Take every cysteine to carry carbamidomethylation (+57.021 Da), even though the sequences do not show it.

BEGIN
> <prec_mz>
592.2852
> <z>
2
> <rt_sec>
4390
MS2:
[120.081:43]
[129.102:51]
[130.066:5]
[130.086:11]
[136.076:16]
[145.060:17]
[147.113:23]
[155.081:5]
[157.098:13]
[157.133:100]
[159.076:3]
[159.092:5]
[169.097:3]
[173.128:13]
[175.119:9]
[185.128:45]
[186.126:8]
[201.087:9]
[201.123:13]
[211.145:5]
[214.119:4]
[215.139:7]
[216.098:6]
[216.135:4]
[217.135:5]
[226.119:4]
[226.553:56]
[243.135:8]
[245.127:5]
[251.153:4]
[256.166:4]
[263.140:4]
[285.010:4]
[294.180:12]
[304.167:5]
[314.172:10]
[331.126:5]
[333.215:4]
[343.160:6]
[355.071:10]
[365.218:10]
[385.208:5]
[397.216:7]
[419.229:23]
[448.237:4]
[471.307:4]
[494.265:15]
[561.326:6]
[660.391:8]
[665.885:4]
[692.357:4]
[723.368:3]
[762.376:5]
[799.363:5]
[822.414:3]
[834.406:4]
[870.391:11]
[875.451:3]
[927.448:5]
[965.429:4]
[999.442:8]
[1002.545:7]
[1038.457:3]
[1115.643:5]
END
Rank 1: ALEAAW[Dioxidation]EAYK (confidence 35%)
Ion assignments:
147.113 → y1
799.363 → y6
870.391 → y7
999.442 → y8
185.128 → b2
314.172 → b3
385.208 → b4
129.102 → y1-H2O
130.086 → y1-NH3
157.133 → a2
136.076 → immonium Y
159.092 → immonium W

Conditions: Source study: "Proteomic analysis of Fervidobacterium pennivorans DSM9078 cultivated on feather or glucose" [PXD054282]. The sample material stems from Fervidobacterium pennivorans DSM 9078. The digestion used trypsin. Instrument of acquisition: Orbitrap Exploris 480.